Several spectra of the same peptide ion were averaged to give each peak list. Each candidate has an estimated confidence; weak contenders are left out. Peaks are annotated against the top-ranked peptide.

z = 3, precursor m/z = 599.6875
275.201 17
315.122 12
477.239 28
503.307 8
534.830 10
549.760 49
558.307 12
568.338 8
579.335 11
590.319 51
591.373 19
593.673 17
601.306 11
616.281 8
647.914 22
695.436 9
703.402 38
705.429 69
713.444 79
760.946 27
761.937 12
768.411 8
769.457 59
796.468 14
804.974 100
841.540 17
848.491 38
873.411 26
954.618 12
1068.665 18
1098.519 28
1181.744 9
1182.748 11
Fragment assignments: y_14^2 (804.974) | y_6 (713.444) | y_12^2 (705.429) | y_13^2 (769.457) | y_15^2 (848.491) | y_13-NH3^2 (760.946) | y_11^2 (647.914) | y_10^2 (591.373) | y_9 (1068.665) | y_7 (841.540) | precursor-H2O^3 (593.673) | y_2 (275.201) | y_14-NH3^2 (796.468) | internal AQD (315.122) | y_8 (954.618) | y_10 iso1 (1182.748) | y_9^2 (534.830) | y_6-H2O (695.436) | y_10 (1181.744) | b_6 (616.281) | y_4 (503.307)
Putative peptide: TSAQDIINLKPLIDKK
Chance of being right: 0.99
Modifications: none
Molecular formula: C80H141N21O25
Calculated mass: 1796.0407 Da
Intensity explained: 67%
Backbone bonds with an ion: 12 of 15

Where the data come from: Source species: Zea mays. Frag. method: CID.